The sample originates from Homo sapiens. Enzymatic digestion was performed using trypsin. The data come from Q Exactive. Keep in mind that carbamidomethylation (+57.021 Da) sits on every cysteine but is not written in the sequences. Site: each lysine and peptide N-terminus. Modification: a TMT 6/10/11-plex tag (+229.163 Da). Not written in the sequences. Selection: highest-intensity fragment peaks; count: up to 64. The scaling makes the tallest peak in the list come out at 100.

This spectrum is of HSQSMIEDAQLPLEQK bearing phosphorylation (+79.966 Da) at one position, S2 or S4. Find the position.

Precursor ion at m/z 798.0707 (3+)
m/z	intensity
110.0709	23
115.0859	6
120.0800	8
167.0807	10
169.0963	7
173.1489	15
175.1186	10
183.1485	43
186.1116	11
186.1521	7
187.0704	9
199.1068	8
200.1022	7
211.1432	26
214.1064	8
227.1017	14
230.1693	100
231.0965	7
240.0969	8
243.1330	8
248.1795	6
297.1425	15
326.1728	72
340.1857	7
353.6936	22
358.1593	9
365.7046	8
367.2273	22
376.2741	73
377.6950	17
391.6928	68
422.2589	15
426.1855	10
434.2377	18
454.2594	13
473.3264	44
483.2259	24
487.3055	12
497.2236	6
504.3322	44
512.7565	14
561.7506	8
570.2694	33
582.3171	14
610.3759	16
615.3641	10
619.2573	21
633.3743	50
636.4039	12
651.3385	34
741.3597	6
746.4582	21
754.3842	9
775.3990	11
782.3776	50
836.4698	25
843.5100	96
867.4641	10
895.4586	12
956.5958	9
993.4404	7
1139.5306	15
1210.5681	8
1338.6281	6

S4 is the modified position, so the peptide reads HSQS(ph)MIEDAQLPLEQK. The site that agrees with b2 at 454.2594 and b3 at 582.3171 is S4 and not S2.

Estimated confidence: firm
Peak annotations: 110.0709: Imm-H | 183.1485: internal LP-CO | 187.0704: internal DA | 200.1022: internal AQ | 211.1432: internal LP | 230.1693: tag ion | 243.1330: internal IE | 326.1728: b4-H3PO4^2 | 340.1857: internal PLE | 358.1593: internal IED | 367.2273: b1 | 376.2741: y1 | 391.6928: b5-H3PO4^2 | 422.2589: y5^2 | 454.2594: b2 | 487.3055: y2-NH3 | 497.2236: b6^2 | 504.3322: y2 | 512.7565: b7-H3PO4^2 | 570.2694: b8-H3PO4^2 | 582.3171: b3 | 615.3641: y3-H2O | 619.2573: b8^2 | 633.3743: y3 | 651.3385: b4-H3PO4 | 746.4582: y4 | 782.3776: b5-H3PO4 | 843.5100: y5 | 895.4586: b6-H3PO4 | 956.5958: y6 | 993.4404: b6 | 1139.5306: b8-H3PO4 | 1210.5681: b9-H3PO4 | 1338.6281: b10-H3PO4